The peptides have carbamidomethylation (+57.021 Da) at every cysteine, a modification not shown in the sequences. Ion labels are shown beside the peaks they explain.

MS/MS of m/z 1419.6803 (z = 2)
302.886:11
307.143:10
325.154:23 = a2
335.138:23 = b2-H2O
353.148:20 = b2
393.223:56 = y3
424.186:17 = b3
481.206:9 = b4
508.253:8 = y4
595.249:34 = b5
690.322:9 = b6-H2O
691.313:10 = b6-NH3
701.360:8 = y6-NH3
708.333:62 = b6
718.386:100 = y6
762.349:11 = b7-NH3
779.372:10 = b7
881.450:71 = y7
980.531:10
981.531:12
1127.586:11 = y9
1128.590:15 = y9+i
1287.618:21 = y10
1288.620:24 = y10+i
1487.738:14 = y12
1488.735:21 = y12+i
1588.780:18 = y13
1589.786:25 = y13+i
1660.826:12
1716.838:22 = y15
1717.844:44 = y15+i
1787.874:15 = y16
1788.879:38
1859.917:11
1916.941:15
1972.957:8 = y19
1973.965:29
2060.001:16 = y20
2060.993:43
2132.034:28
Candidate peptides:
#1 [Acetyl]-YFAGNLASGGAAGATSLCFVYPLDFAR (prob. 0.85)
Modified residues: acetylation on the N-terminus
Elemental formula: C130H188N32O38S
Calculated mass: 2837.3483 Da
Precursor error: -0.8 ppm
Bond coverage: 17 of 26
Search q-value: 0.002
Neutral mass: 2837.346 Da
Order taken from the database: Y1-F2, G9-A11, G13-A14, S16-L17, F19-V20, P22-L23, F25-R27

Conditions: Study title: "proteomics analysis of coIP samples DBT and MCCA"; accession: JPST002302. The specimen is from Mus musculus. Experimental condition: genotype: wild type; treatment: anti-MCCA antibody pull-down. The proteins had been digested by trypsin. Acquisition details: instrument Q Exactive, fragmentation HCD.